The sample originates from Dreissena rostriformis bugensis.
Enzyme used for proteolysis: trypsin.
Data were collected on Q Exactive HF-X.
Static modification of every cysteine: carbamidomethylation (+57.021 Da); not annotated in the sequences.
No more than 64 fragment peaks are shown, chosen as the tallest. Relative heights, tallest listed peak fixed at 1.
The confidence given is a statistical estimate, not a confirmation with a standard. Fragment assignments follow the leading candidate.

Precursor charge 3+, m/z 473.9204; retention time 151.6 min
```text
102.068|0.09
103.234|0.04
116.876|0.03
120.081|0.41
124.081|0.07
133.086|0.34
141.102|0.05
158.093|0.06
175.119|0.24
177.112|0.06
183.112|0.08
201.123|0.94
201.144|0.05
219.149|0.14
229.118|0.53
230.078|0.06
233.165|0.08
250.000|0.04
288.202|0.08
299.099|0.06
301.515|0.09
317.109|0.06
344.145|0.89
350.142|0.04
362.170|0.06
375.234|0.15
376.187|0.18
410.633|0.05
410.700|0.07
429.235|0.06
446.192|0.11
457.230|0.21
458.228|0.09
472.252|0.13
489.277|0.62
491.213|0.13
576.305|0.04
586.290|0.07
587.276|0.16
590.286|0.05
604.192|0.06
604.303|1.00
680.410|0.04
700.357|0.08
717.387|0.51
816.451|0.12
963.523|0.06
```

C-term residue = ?
That is arginine (R).

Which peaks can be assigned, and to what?
imm. F 120.081; y1-NH3 158.093; y1 175.119; a2 201.123; b2 229.118; internal DN 230.078; y2 288.202; internal DNS-H2O 299.099; internal DNS 317.109; b3 344.145; y3 375.234; internal DLF 376.187; a4 429.235; b4 457.230; y4-NH3 472.252; y4 489.277; a5 576.305; b5-H2O 586.290; y5-NH3 587.276; b5 604.303; y6-NH3 700.357; y6 717.387; b7 816.451; y8 963.523

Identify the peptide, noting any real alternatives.
1. DLDLFVLDNSIR - high